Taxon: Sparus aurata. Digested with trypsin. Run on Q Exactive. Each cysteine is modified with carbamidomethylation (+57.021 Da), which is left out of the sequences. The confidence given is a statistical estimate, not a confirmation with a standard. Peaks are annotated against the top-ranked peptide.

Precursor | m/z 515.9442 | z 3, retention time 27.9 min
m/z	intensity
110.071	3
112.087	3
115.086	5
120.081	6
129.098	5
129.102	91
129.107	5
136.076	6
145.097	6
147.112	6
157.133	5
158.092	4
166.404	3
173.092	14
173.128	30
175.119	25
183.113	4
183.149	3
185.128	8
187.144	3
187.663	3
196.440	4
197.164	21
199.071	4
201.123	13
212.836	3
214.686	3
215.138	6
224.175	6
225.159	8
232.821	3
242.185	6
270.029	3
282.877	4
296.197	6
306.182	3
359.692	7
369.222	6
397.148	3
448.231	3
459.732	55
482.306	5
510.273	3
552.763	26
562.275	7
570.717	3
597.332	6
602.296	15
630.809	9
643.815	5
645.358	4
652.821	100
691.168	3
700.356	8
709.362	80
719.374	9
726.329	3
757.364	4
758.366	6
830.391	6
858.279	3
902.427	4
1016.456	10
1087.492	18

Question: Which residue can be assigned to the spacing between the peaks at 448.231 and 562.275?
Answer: Observed 114.044, residue mass 114.043, matched to asparagine (N).

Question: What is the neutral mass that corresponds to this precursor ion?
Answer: From (m/z − 1.00728) × 3 we get 1544.811 Da.

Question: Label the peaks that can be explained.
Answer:
175.119: y1 +R
448.231: y3 +CI
562.275: y4 +N
359.692: y5²⁺ +R
459.732: y7²⁺ +AE
552.763: y9²⁺ +AD
602.296: y10²⁺ +V
652.821: y11²⁺ +T
709.362: y12²⁺ +L
242.185: b2 +KL
158.092: y1-NH3
830.391: y6-NH3
1016.456: y8-NH3
1087.492: y9-NH3
643.815: y11-H2O²⁺
700.356: y12-H2O²⁺
224.175: b2-H2O
225.159: b2-NH3
173.128: internal TV-CO
183.113: internal TV-H2O
187.144: internal LT-CO
201.123: internal TV
215.138: internal LT
112.087: imm(R-NH3)

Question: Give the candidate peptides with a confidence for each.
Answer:
1. KLTVADAERNCIR (confidence 99%)

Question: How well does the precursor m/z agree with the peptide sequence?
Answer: Compared with the calculated m/z (515.9437), the error amounts to +0.9 ppm.

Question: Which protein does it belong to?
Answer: Galactose-specific lectin nattectin-like (LOC115585363, A0A671YZV5), residues 65 to 77.